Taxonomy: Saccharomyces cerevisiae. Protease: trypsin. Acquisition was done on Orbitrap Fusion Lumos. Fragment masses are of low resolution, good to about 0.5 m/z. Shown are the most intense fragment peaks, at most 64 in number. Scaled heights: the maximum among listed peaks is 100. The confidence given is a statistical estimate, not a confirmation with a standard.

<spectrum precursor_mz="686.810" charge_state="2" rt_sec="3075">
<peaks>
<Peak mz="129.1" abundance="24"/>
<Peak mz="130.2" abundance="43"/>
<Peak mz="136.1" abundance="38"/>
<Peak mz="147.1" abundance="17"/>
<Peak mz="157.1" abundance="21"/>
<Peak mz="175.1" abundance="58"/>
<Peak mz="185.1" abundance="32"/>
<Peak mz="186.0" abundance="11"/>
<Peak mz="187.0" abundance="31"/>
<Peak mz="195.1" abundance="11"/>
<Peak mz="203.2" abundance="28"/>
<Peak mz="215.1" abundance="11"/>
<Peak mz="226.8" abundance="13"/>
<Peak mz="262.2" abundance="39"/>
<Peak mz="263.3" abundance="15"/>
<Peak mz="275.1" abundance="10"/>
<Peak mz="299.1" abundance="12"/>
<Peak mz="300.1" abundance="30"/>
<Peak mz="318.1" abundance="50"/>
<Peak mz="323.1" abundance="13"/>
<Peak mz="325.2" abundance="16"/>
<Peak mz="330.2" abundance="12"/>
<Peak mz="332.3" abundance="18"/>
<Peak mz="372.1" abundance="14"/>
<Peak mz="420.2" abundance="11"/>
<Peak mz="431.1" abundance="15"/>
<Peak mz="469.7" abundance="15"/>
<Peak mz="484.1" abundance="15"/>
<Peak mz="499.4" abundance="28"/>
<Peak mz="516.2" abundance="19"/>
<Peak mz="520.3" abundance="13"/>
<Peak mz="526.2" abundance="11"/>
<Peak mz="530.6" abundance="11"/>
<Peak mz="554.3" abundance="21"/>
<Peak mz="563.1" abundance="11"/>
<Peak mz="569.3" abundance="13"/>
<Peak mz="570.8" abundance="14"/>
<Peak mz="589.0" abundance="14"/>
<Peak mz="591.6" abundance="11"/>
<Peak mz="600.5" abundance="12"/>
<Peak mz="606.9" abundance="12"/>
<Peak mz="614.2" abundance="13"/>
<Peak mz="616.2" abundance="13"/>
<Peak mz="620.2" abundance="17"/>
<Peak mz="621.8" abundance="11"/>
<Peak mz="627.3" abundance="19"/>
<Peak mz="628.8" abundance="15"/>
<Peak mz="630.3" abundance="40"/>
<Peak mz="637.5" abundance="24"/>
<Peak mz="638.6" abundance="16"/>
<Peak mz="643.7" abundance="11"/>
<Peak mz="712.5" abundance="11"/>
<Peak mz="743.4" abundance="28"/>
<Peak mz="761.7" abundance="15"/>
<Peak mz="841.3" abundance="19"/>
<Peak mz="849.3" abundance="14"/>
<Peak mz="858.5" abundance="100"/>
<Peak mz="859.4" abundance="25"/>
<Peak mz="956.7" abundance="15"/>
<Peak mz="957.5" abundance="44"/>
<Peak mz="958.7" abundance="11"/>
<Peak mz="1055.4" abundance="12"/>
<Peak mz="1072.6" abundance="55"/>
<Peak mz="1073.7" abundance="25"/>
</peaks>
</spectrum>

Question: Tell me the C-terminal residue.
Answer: K (lysine).

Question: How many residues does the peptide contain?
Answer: 12 residues long.

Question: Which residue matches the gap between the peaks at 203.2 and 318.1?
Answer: The spacing comes out at 114.9. That corresponds to aspartate (D), residue mass 115.0.

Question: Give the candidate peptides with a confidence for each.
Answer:
- TTDVDLNS[Phospho]DGKK (confidence 99%)

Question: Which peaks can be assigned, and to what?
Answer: 147.1 is y1, 275.1 is y2, 332.3 is y3, 614.2 is y5, 841.3 is y7, 1055.4 is y9, 203.2 is b2, 318.1 is b3, 129.1 is y1-H2O, 516.2 is y5-H3PO4, 630.3 is y6-H3PO4, 743.4 is y7-H3PO4, 858.5 is y8-H3PO4, 957.5 is y9-H3PO4, 1072.6 is y10-H3PO4, 185.1 is b2-H2O, 300.1 is b3-H2O, 175.1 is a2, 627.3 is b6-H2O or y11-H2O^2, 859.4 is y8-H3PO4 13C, 958.7 is y9-H3PO4 13C, 1073.7 is y10-H3PO4 13C